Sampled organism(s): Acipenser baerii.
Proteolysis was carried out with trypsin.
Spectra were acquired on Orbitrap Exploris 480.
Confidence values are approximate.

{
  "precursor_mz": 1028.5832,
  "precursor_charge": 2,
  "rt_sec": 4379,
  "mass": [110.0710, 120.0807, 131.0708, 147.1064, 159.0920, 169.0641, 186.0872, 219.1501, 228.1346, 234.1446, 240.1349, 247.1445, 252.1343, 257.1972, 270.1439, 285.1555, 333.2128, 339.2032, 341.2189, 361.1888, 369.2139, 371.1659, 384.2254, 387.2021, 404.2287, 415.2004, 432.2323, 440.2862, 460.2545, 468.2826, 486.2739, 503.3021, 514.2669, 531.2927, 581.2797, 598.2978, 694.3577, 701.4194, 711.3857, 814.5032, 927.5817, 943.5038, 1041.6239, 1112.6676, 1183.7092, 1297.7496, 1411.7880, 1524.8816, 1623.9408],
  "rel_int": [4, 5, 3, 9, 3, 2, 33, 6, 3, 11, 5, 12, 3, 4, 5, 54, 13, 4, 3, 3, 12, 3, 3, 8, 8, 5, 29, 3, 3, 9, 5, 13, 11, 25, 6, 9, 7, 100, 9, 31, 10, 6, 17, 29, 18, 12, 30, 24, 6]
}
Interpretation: ANVFVINDAANILPTAVVSK
Reliability: good, 90%
PTMs: none
Elemental formula: C93H154N24O28
Monoisotopic mass: 2055.1364 Da
Error: +7.5 ppm
Bond coverage: 11 of 19
Neutral mass: 2055.152 Da
Cleavage: one end was not made by the enzyme
Peak labels: {"120.08": "imm(F)", "186.09": "b2", "219.15": "internal-VF-CO", "228.13": "internal-IN", "234.14": "y2", "247.14": "internal-VF", "252.13": "internal-PTA-H2O", "270.14": "internal-PTA", "285.16": "b3", "333.21": "y3", "341.22": "internal-NIL", "361.19": "internal-NVF", "369.21": "internal-PTAV", "415.20": "b4-NH3", "460.25": "internal-NVFV", "468.28": "internal-PTAVV", "514.27": "b5-NH3", "531.29": "b5", "701.42": "y7", "814.50": "y8", "927.58": "y9", "1041.62": "y10", "1112.67": "y11", "1183.71": "y12"}